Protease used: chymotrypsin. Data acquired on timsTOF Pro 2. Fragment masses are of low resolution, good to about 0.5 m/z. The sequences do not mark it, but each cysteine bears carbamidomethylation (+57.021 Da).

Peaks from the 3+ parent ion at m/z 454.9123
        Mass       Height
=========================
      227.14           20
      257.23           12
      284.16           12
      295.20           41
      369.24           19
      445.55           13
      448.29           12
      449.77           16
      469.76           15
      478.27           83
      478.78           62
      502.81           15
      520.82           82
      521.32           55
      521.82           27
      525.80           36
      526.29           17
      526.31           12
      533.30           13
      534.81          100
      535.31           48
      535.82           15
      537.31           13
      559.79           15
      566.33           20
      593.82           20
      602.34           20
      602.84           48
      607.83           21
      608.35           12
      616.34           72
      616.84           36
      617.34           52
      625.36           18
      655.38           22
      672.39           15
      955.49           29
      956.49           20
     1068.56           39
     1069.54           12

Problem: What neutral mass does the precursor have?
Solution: Result 1361.715 Da; calc: (m/z − 1.00728) × 3.

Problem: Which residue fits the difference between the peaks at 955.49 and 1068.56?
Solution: The residue matching the gap of 113.07 is leucine or isoleucine (L/I), residue mass 113.08.

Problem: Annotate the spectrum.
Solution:
ion	m/z
y2 +YL	295.20
b2 +KK	257.23
b6	672.39
b8++ +PE	449.77
b9 +G	955.49
b9++	478.27
b10 +L	1068.56
b10++	534.81
b11++ +Y	616.34
b10-H2O++	525.80
b9 iso1	956.49
b10 iso1	1069.54

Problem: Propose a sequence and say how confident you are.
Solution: KKQEGTPEGLYL, probability 99%

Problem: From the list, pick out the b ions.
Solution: b2, b6, b8, b9, b10 and b11.